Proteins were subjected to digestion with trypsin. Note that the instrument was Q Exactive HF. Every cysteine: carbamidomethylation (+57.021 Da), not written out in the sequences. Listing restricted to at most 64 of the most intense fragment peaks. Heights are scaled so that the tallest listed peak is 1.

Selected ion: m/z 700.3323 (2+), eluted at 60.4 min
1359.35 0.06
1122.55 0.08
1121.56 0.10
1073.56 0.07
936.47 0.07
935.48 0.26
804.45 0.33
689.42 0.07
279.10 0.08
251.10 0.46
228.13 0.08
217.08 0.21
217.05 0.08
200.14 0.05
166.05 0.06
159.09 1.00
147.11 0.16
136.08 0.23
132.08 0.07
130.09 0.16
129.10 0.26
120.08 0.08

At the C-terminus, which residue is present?
K, that is, lysine.

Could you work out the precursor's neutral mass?
1398.650 Da, found by subtracting 1.00728 from the m/z and multiplying the difference by 2.

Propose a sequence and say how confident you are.
DYWMDAKETLK
P(correct): 0.99
Also possible: none

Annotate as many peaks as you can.
147.11 = y(1), 689.42 = y(6), 804.45 = y(7), 935.48 = y(8), 1121.56 = y(9), 279.10 = b(2), 129.10 = y(1)-H2O, 130.09 = y(1)-NH3, 251.10 = a(2), 200.14 = int(AK), 136.08 = immonium Y, 159.09 = immonium W

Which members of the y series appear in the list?
y1, y6, y7, y8 and y9.

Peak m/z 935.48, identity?
m/z 935.48 = y(8); the last 8 residues (MDAKETLK), charge 1+.